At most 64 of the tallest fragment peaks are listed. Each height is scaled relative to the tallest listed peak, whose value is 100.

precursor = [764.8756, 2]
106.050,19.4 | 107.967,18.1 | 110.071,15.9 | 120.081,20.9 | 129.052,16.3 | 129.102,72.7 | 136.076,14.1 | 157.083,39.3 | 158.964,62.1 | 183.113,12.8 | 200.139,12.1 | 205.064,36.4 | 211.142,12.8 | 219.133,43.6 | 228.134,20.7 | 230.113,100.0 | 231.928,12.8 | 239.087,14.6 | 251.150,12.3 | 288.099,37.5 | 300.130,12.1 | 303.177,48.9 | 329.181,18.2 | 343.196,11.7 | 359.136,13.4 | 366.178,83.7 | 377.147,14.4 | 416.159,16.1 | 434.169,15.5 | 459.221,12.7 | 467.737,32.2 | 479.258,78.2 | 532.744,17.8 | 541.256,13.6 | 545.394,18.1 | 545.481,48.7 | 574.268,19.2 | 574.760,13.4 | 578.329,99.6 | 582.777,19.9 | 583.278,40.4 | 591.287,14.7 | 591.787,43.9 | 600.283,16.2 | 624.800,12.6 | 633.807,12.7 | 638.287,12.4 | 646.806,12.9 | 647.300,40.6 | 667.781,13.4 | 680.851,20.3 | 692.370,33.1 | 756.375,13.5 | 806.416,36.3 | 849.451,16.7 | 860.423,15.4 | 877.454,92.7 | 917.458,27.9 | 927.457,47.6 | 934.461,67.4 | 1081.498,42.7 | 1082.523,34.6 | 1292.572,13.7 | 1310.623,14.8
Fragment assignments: 106.050 [y1] | 110.071 [imm. H] | 205.064 [internal-GM[Oxidation]] | 219.133 [y2] | 230.113 [internal-TQ] | 251.150 [internal-HL] | 300.130 [internal-NNA] | 329.181 [y3-H2O] | 343.196 [internal-TQI] | 359.136 [internal-M[Oxidation]TQ-H2O] | 366.178 [b3] | 377.147 [internal-M[Oxidation]TQ] | 434.169 [internal-GM[Oxidation]TQ] | 459.221 [b9-NH3++] | 467.737 [b9++] | 479.258 [b4] | 532.744 [b10-NH3++] | 541.256 [b10++] | 578.329 [b5] | 582.777 [b11-H2O++] | 583.278 [b11-NH3++] | 591.787 [b11++] | 646.806 [b12-H2O++] | 647.300 [b12-NH3++] | 692.370 [b6] | 756.375 [precursor-NH3++] | 806.416 [b7] | 849.451 [a8] | 860.423 [b8-NH3] | 877.454 [b8] | 917.458 [b9-NH3] | 934.461 [b9] | 1081.498 [b10] | 1310.623 [b12]
Leading candidate: LDHLVNNAGM[Oxidation]TQIS (prob. 0.99)
Mods: oxidation on M10 | Formula: C63H105N19O23S | Monoisotopic mass: 1527.7351 Da | Error: +1.0 ppm | Observed mass: 1527.737 Da | Cleavage: one end was not made by the enzyme | Residues the ladder does not order: L1-H3

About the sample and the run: The sample was taken from Arabidopsis thaliana. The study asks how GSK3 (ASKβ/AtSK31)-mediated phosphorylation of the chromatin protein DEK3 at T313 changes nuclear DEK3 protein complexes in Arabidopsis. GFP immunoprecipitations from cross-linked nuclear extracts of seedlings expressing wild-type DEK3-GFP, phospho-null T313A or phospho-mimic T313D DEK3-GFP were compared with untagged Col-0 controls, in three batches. Sample conditions: material: seedling nuclei; time: 10 days old; genotype: DEK3 T313D-GFP (phospho-mimic); treatment: GFP immunoprecipitation; extract: anti-GFP pull-down of cross-linked nuclear extract. Proteins were proteolysed with trypsin. The instrument in this experiment was Q Exactive; ions were fragmented by HCD.